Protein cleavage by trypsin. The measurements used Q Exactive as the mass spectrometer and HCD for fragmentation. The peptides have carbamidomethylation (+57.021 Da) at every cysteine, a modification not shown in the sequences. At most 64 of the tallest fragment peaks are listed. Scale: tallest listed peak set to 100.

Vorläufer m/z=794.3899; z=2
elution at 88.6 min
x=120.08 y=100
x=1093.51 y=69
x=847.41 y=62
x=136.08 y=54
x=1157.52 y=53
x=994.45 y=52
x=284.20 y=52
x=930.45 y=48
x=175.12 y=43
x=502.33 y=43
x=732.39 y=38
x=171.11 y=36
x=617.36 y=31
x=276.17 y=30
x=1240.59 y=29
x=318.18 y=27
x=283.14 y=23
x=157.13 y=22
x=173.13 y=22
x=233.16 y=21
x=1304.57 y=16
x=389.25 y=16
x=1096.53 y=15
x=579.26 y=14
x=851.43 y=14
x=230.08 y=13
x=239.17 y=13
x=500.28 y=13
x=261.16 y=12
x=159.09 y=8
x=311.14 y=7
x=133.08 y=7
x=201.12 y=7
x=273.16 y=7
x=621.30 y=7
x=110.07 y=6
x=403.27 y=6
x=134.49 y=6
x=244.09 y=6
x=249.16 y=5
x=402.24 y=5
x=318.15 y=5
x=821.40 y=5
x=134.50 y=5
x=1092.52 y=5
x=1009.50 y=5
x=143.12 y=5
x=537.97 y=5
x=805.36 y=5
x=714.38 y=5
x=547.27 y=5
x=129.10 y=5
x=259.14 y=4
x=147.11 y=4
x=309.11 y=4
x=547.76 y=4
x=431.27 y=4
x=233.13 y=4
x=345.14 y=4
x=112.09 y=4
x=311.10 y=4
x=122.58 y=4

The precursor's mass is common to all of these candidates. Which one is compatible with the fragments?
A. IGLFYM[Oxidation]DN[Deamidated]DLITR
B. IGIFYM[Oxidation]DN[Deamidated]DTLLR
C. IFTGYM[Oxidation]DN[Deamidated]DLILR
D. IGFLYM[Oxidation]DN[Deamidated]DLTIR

A

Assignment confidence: 99%
Fragment assignments: {"175.12": "y1", "276.17": "y2", "389.25": "y3", "502.33": "y4", "617.36": "y5", "732.39": "y6", "847.41": "y7", "994.45": "y8", "1157.52": "y9", "579.26": "y9(2+)", "1304.57": "y10", "171.11": "b2", "284.20": "b3", "431.27": "b4", "259.14": "y2-NH3", "714.38": "y6-H2O", "930.45": "y8-CH4SO", "1093.51": "y9-CH4SO", "1240.59": "y10-CH4SO", "143.12": "a2", "403.27": "a4", "233.16": "internal LF-CO", "261.16": "internal LF", "283.14": "internal FY-CO", "311.10": "internal YM[Oxidation]", "311.14": "internal FY", "318.18": "internal GLF", "112.09": "imm R-NH3", "120.08": "imm F", "136.08": "imm Y"}